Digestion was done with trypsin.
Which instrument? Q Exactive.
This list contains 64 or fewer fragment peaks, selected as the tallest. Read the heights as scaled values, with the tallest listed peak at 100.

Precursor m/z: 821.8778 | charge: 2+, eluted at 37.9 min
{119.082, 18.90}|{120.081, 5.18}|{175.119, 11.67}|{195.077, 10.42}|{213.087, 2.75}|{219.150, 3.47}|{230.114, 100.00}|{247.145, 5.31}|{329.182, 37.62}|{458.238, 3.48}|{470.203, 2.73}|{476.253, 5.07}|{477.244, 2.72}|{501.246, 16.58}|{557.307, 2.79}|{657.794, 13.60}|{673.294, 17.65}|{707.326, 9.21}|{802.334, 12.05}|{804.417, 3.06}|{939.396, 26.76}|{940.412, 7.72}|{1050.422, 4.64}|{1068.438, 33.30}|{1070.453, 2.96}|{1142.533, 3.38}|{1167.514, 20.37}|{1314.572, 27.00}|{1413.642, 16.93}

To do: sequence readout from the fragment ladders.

The precursor ion (m/z 821.8778, charge 2+) has a neutral mass of 1641.741 Da.

y series, C-terminal residue first, counted from water plus a proton (19.018):
y1 175.119: +156.101 = R
y3 501.246: +326.127 = a gap consistent with Y + Y
y5 673.294: +172.048 = a gap that could be D + G
y6 802.334: +129.040 = E
y7 939.396: +137.062 = H
y8 1068.438: +129.042 = E
y9 1167.514: +99.076 = V
y10 1314.572: +147.058 = F
y11 1413.642: +99.070 = V
Step from the final y ion to the whole peptide (MH+): 229.11 = a gap that could be Q + T

With a proton (1.007) as the starting point, the b ladder from the N-terminus reads:
b2 230.114: +229.107 = a gap that could be Q + T
b3 329.182: +99.068 = V
b4 476.253: +147.071 = F

These singly charged ions give only part of the sequence: [gap 229.107]VFVEHE[gap 172.048][gap 326.127]R.

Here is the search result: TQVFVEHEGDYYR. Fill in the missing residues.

229.107 = TQ (calculated 229.106)
172.048 = GD (calculated 172.048)
326.127 = YY (calculated 326.127)
Total: 1641.742 Da calculated, 1641.741 Da from the precursor.

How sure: 99%
Explained peaks: 175.119 -> y(1), 501.246 -> y(3), 673.294 -> y(5), 802.334 -> y(6), 939.396 -> y(7), 470.203 -> y(7)++, 1068.438 -> y(8), 1167.514 -> y(9), 1314.572 -> y(10), 657.794 -> y(10)++, 1413.642 -> y(11), 707.326 -> y(11)++, 230.114 -> b(2), 329.182 -> b(3), 476.253 -> b(4), 1050.422 -> y(8)-H2O, 213.087 -> b(2)-NH3, 458.238 -> b(4)-H2O, 557.307 -> b(5)-H2O, 219.150 -> int. VF-CO, 247.145 -> int. VF, 120.081 -> imm. F